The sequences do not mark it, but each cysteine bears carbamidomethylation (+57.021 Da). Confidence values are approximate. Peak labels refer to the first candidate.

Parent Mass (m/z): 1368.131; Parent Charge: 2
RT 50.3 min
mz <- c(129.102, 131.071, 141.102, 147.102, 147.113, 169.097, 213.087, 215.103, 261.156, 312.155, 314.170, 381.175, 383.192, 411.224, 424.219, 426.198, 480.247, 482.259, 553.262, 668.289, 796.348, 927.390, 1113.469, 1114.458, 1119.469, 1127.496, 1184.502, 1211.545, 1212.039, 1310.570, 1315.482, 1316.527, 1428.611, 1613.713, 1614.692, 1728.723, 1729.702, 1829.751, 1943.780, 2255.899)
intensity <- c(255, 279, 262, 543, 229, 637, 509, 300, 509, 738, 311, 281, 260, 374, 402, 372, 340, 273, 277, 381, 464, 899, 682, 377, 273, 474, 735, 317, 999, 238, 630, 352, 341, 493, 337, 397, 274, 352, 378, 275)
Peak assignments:
129.10	y1-H2O
141.10	PA-CO internal
147.11	y1
169.10	PA internal
213.09	PD internal
215.10	b2
261.16	y2
312.16	DVP internal
314.17	b3
381.18	PAPD internal
383.19	DVPA internal
411.22	b4
424.22	y3
426.20	PDVN internal
480.25	PAPDV internal
482.26	b5
553.26	y4
668.29	y5
796.35	y6
927.39	y7
1113.47	y8
1127.50	y19 2+
1184.50	y9
1211.55	y21 2+
1613.71	y13
Candidate: VDVPAPDVNTNGQIMAWMQDEYNK
Confidence in the match: secure
Also possible: n/a
Bonds covered: 14 of 23
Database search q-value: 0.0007

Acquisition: Proteins were proteolysed with trypsin. Instrument = Q Exactive HF; fragmentation = HCD.